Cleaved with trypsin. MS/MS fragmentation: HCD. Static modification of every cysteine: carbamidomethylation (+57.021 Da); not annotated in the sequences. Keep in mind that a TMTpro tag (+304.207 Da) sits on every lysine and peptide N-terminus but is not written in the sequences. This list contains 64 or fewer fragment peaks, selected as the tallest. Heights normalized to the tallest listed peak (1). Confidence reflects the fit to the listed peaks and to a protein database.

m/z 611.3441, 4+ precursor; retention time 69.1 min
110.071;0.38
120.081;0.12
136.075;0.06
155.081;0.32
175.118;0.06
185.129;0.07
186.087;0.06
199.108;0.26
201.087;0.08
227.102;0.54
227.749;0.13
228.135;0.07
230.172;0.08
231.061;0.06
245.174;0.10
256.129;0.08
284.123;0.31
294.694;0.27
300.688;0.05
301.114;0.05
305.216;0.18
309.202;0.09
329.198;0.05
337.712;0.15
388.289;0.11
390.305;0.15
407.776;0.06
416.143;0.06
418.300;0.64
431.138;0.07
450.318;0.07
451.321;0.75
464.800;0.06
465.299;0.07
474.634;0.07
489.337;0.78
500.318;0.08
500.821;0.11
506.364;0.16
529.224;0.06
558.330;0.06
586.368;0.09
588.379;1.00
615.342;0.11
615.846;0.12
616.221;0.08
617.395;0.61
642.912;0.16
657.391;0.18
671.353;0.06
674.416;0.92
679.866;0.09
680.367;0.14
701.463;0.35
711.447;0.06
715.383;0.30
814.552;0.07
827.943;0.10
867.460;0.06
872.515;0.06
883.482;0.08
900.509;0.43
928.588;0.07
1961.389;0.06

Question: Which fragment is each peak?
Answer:
- y(1) +K, 451.321
- y(2) +H, 588.379
- y(2)++, 294.694
- y(3) +L, 701.463
- y(4) +L, 814.552
- y(4)++, 407.776
- y(5) +N, 928.588
- y(5)++, 464.800
- y(6)++ +A, 500.318
- y(8)++ +DD, 615.342
- y(9)++ +E, 679.866
- y(10)++ +A, 715.383
- b(1) +L, 418.300
- b(2) +A, 489.337
- b(3) +Q, 617.395
- b(4) +G, 674.416
- b(6) +PE, 900.509
- y(9)-NH3++, 671.353
- y(12)-NH3++, 827.943
- b(4)-NH3, 657.391
- b(6)-NH3, 883.482
- a(1), 390.305
- a(6), 872.515
- int GP, 155.081
- int LA, 185.129
- int QG, 186.087
- int PE-CO, 199.108
- int AE, 201.087
- int PE, 227.102
- int NL, 228.135
- int DD, 231.061
- int GPE, 284.123
- int DAN, 301.114
- int DDAN, 416.143
- int AEDD, 431.138
- imm(H), 110.071
- cleaved tag, 305.216
- y(5)++ iso1, 465.299
- y(8)++ iso1, 615.846
- y(9)++ iso1, 680.367

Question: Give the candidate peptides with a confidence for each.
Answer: LAQGPELAEDDANLLHK
Estimated confidence: confident
Could also be: none found

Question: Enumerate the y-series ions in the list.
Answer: y1, y2, y3, y4, y5, y6, y8, y9 and y10.

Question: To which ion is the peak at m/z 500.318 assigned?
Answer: Identity of m/z 500.318: y(6)++ - the last 6 residues (ANLLHK), charge 2+.